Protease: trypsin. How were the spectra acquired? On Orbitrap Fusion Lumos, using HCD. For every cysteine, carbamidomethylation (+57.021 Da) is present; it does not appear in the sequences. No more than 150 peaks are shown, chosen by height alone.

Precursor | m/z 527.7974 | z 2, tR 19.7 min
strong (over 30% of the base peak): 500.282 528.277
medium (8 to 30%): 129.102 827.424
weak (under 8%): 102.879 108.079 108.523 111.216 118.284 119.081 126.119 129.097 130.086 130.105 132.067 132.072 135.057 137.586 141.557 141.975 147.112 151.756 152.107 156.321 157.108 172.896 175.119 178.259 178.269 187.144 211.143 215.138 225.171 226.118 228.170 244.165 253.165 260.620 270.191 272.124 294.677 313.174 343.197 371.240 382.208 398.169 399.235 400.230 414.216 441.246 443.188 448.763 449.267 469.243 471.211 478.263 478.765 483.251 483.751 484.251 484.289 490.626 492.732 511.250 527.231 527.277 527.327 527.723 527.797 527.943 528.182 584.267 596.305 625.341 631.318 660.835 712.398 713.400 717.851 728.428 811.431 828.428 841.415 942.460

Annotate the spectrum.
m/z 129.102: y1-H2O
m/z 130.086: y1-NH3
m/z 130.105: y1-H2O iso1
m/z 147.112: y1
m/z 211.143: b2-NH3
m/z 228.170: b2
m/z 244.165: y2
m/z 343.197: b3
m/z 414.216: y8²⁺
m/z 469.243: int(PNSGL)
m/z 478.263: y9²⁺
m/z 478.765: y9²⁺ iso1
m/z 527.797: p²⁺
m/z 712.398: y7
m/z 713.400: y7 iso1
m/z 811.431: b8
m/z 827.424: y8
m/z 828.428: y8 iso1

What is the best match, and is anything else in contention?
* VKDPNSGLPK	firm
Probable second peptide in the scan: LTSEPQPQR/2 at m/z 528.28, with y1 175.119, b2 215.138, y3 400.230, y5 625.341, y7 841.415, y8 942.460